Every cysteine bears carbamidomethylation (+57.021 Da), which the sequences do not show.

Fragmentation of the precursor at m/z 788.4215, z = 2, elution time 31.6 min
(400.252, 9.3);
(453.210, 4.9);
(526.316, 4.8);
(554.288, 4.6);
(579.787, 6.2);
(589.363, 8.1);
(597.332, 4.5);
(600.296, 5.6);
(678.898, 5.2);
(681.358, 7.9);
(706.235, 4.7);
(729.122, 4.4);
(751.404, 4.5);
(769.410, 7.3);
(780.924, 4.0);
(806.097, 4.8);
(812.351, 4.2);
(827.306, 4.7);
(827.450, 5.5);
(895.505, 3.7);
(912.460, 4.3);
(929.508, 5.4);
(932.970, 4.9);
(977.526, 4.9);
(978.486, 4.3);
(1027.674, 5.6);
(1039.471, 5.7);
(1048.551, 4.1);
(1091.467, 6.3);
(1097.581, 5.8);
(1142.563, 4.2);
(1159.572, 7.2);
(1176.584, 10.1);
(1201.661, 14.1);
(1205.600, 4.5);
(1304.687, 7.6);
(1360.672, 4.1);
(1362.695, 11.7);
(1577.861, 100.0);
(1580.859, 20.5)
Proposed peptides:
* ITGKW(+15.99)FYIASAFR: about even, 40%
Neutral mass: 1574.828 Da
Annotation:
827.45 y7
1176.58 y9
1304.69 y10
681.36 y11++
400.25 b4
912.46 b7
1159.57 y9-NH3
579.79 y9-H2O++

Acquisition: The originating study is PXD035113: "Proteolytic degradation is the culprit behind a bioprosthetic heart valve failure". Sample origin: Homo sapiens. Digestion: trypsin. MS instrument: maXis.